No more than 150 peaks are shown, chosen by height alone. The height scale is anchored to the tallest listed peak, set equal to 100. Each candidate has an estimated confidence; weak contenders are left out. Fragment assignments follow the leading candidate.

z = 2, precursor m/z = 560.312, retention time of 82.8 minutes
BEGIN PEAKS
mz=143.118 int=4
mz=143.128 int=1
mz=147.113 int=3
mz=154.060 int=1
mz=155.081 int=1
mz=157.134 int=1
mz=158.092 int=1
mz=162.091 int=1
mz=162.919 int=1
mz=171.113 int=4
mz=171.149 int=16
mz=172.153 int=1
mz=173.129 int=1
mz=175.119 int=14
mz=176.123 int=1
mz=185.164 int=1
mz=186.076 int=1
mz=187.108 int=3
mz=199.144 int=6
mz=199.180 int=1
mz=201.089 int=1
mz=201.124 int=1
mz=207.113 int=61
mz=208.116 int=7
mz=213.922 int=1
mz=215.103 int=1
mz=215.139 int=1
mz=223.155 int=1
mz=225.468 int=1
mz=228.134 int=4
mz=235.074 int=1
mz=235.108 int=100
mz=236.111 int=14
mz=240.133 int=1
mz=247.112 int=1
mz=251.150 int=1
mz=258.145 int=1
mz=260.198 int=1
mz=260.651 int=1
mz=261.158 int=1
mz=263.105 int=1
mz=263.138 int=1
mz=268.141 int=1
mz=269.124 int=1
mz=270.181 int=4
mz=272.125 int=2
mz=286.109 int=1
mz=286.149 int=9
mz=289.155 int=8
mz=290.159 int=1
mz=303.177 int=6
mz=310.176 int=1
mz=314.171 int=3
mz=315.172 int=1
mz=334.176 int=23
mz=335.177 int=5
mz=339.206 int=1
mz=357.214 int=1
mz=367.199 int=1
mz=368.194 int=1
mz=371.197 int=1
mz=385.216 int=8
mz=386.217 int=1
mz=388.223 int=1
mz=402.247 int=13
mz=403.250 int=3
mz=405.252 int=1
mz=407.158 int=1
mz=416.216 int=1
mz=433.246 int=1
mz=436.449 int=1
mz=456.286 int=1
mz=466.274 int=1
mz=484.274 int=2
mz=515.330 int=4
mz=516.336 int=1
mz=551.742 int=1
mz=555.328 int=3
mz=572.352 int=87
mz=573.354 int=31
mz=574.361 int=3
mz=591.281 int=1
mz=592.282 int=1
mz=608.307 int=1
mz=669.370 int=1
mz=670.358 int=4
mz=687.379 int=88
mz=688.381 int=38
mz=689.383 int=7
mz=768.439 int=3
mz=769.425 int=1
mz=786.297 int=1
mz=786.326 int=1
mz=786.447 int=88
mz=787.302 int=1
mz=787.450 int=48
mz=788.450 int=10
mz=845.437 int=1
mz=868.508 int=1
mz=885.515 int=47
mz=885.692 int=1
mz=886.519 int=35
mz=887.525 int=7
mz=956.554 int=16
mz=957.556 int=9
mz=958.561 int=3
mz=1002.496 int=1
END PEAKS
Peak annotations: 175.119: y1 | 303.177: y2 | 402.247: y3 | 515.330: y4 | 572.352: y5 | 687.379: y6 | 786.447: y7 | 885.515: y8 | 956.554: y9 | 235.108: b2 | 334.176: b3 | 433.246: b4 | 158.092: y1-17 | 286.149: y2-17 | 385.216: y3-17 | 555.328: y5-17 | 669.370: y6-18 | 670.358: y6-17 | 768.439: y7-18 | 769.425: y7-17 | 207.113: a2 | 405.252: a4 | 143.118: internal AV-28 | 171.113: internal AV | 171.149: internal VV-28 | 187.108: internal VD-28 | 199.144: internal VV | 215.103: internal VD | 228.134: internal VQ | 270.181: internal AVV | 272.125: internal VDG | 314.171: internal VVD | 172.153: internal VV-28 iso1 | 176.123: y1 iso1 | 208.116: a2 iso1 | 236.111: b2 iso1 | 315.172: internal VVD iso1 | 335.177: b3 iso1 | 386.217: y3-17 iso1 | 403.250: y3 iso1 | 516.336: y4 iso1 | 573.354: y5 iso1 | 574.361: y5 iso2 | 688.381: y6 iso1 | 689.383: y6 iso2 | 787.450: y7 iso1 | 788.450: y7 iso2 | 886.519: y8 iso1 | 887.525: y8 iso2 | 957.556: y9 iso1 | 958.561: y9 iso2
Candidates, best first:
1. YAVVDGIVQR [0.99]
Mods: none | Calculated mass: 1118.6084 Da | Explained intensity: 94% | Bond coverage: 9 of 9 | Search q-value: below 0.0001 | Observed mass: 1118.609 Da | Order not shown by the fragments: none

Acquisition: Experimental condition: organism: Bdellovibrio bacteriovorus; material: cells; extract: whole cell extract; method: Q Exactive, HCD, 120 min gradient. Digestion protease: trypsin. Fragmentation: HCD.